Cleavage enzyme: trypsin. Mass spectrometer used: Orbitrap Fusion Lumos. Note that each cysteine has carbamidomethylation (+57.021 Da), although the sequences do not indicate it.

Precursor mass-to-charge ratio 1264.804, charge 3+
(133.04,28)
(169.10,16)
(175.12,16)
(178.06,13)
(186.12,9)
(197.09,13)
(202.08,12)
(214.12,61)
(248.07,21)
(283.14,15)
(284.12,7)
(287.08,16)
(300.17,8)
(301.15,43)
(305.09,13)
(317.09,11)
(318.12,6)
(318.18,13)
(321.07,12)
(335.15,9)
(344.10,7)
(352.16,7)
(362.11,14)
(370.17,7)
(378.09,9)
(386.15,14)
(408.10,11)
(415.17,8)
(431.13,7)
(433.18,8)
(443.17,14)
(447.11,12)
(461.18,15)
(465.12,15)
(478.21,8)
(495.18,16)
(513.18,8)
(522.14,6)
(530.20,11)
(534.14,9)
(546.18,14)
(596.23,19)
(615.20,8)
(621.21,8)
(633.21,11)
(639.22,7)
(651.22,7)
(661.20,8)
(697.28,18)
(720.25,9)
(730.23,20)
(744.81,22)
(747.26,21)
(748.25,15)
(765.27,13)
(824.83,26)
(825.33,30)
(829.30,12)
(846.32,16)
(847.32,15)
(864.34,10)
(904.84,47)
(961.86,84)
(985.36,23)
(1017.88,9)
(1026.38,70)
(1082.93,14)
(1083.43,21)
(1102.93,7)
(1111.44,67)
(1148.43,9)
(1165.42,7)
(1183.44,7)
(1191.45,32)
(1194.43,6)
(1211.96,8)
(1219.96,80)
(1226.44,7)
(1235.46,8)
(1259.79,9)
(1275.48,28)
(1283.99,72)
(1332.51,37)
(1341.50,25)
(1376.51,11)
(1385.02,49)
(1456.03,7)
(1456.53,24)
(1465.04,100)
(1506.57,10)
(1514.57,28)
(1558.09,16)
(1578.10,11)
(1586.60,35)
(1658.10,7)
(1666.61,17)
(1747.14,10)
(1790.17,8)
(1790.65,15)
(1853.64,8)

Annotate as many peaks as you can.
175.12 y1 | 335.15 y2 | 495.18 y3 | 596.23 y4 | 697.28 y5 | 825.33 y6 | 985.36 y7 | 1148.43 y8 | 1235.46 y9 | 1332.51 y10 | 744.81 y11(2+) | 824.83 y12(2+) | 904.84 y13(2+) | 961.86 y14(2+) | 1026.38 y15(2+) | 1082.93 y16(2+) | 1111.44 y17(2+) | 1191.45 y18(2+) | 1219.96 y19(2+) | 1283.99 y20(2+) | 1341.50 y21(2+) | 1385.02 y22(2+) | 1465.04 y23(2+) | 1514.57 y24(2+) | 1558.09 y25(2+) | 1586.60 y26(2+) | 1666.61 y27(2+) | 214.12 b2 | 301.15 b3 | 461.18 b4 | 621.21 b5 | 765.27 b7 | 864.34 b8 | 318.12 y2-NH3 | 1790.65 y13-H2O | 1017.88 y15-NH3(2+) | 1102.93 y17-NH3(2+) | 1275.48 y20-NH3(2+) | 1376.51 y22-NH3(2+) | 1456.03 y23-H2O(2+) | 1456.53 y23-NH3(2+) | 1658.10 y27-NH3(2+) | 197.09 b2-NH3 | 283.14 b3-H2O | 284.12 b3-NH3 | 443.17 b4-H2O | 661.20 b6-NH3 | 747.26 b7-H2O | 748.25 b7-NH3 | 846.32 b8-H2O | 847.32 b8-NH3 | 186.12 a2 | 433.18 a4 | 202.08 internal-NS | 248.07 internal-SC | 287.08 internal-CGS-H2O | 305.09 internal-CGS | 321.07 internal-CC | 344.10 internal-NSC-H2O | 362.11 internal-NSC | 378.09 internal-CCG | 408.10 internal-SCC | 465.12 internal-SCCG | 522.14 internal-NSCC | 133.04 Imm-C(cam) | 1083.43 y16(2+) iso1

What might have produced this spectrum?
  VNSCCGSVCSDQGCGLENCCRPSYCQTTCCR - 99%

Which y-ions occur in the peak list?
y1, y2, y3, y4, y5, y6, y7, y8, y9, y10, y11, y12, y13, y14, y15, y16, y17, y18, y19, y20, y21, y22, y23, y24, y25, y26 and y27.

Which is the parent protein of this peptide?
Keratin-associated protein 4-4 (KRTAP4-4, Q9BYR3), residues 2 to 32.

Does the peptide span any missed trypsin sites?
Zero missed sites.